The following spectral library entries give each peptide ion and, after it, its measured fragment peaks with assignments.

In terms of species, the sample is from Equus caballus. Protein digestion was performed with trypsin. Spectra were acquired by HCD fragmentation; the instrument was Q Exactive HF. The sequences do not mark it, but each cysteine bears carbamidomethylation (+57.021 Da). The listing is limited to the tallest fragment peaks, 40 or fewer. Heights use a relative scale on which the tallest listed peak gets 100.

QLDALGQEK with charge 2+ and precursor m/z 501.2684
101.071   14 = a1
129.102   37 = y1-H2O
130.086   12 = y1-NH3
136.075   11
143.118   13
147.113   21 = y1
157.133   14
159.076   11
185.165   57
186.087   14 = internal-GQ
196.144   39
197.128   66
213.160   18
214.155   38 = a2
224.139   14 = b2-H2O
225.123   29 = b2-NH3
232.140   39
258.146   27 = y2-H2O
276.155   22 = y2
339.166   15 = b3-H2O
340.150   53 = b3-NH3
383.192   14
386.199   12 = y3-H2O
387.185   12 = y3-NH3
410.202   19 = b4-H2O
411.187   19 = b4-NH3
461.235   100 = y4
492.261   41 = parent-H2O²⁺
523.288   11 = b5-H2O
574.316   55 = y5
580.309   12 = b6-H2O
645.356   35 = y6
675.342   23
708.365   14 = b7-H2O
731.382   13
760.382   63 = y7
772.356   17
789.383   72
817.383   13
902.468   12
ID confidence: confident